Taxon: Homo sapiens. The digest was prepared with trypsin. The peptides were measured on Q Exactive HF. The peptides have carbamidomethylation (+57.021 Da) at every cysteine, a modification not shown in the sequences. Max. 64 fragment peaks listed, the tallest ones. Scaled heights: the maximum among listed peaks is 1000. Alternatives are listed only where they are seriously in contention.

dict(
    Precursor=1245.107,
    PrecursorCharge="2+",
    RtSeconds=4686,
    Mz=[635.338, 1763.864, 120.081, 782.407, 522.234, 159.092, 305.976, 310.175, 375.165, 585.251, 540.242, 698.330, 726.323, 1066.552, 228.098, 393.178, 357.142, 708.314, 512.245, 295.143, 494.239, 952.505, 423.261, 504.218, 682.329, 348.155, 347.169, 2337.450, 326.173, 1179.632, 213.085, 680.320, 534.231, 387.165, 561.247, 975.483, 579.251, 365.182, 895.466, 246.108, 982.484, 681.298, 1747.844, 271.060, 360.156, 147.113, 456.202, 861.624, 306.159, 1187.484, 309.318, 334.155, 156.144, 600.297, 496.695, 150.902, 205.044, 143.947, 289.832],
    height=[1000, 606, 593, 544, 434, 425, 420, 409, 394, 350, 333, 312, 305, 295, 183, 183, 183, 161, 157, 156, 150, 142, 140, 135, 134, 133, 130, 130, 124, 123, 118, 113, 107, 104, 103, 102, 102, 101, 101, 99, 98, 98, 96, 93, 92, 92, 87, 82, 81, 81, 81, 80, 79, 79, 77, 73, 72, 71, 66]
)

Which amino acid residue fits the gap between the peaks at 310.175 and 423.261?
The gap comes to 113.086. The residue that fits is leucine or isoleucine (L/I), residue mass 113.084.

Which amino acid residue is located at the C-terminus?
That is lysine (K).

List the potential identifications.
SGTFFWPGSDVEINGIFPDIYK
Match confidence: very strong

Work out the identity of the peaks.
imm(F) at 120.08, y1 at 147.11, imm(W) at 159.09, internal PD at 213.09, b3-H2O at 228.10, b3 at 246.11, internal FF at 295.14, internal FW-CO at 306.16, y2 at 310.18, internal FW at 334.16, internal PGSD at 357.14, internal FPD at 360.16, a4 at 365.18, b4-H2O at 375.17, b4 at 393.18, y3 at 423.26, b5-H2O at 522.23, b5 at 540.24, internal PGSDVE at 585.25, y5 at 635.34, a6 at 698.33, b6-H2O at 708.31, b6 at 726.32, y6 at 782.41, y8 at 952.51, y17^2+ at 975.48, y9 at 1066.55, y10 at 1179.63, y16 at 1763.86

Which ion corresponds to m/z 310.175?
Ion: y2. m/z: 310.175. Corresponds to the last 2 residues (YK), charge 1+.

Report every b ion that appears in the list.
b3, b4, b5 and b6.